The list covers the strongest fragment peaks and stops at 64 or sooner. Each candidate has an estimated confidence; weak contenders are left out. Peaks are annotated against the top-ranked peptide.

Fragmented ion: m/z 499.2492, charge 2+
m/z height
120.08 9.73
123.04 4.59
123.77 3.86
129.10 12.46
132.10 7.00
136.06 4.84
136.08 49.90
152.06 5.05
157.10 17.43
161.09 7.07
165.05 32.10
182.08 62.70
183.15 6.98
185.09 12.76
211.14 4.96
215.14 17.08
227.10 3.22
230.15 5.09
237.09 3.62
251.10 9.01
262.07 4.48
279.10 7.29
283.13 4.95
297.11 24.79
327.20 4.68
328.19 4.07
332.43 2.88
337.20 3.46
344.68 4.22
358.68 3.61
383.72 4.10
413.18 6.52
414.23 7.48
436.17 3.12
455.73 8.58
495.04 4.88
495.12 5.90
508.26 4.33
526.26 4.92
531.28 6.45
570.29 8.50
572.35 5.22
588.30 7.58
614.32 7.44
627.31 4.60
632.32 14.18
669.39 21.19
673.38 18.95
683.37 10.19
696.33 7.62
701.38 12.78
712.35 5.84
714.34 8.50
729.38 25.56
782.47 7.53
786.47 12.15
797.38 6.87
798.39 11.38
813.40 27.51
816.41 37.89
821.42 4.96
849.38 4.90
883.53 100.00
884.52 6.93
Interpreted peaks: 182.08: y(1), 297.11: y(2), 712.35: y(6), 813.40: y(7), 455.73: y(8)(2+), 185.09: b(2), 414.23: b(4), 588.30: b(6), 701.38: b(7), 816.41: b(8), 279.10: y(2)-18, 570.29: b(6)-18, 683.37: b(7)-18, 798.39: b(8)-18, 157.10: a(2), 673.38: a(7), 230.15: TK internal, 327.20: PTK internal, 136.08: Imm-Y
Peptide candidates:
- SPTKSSLDY (0.99)
Modified residues: none; Chemical formula: C43H68N10O17; Monoisotopic mass: 996.4764 Da; Precursor error: +7.5 ppm; Intensity explained: 44%; From protein: RNA-binding protein 14 (RBM14, Q96PK6); Organism: Homo sapiens; Measured neutral mass: 996.484 Da; Residues the ladder does not order: none

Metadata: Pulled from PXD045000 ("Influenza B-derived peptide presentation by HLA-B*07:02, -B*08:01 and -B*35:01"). organism=Homo sapiens. Protease: none. Instrument used: Q Exactive.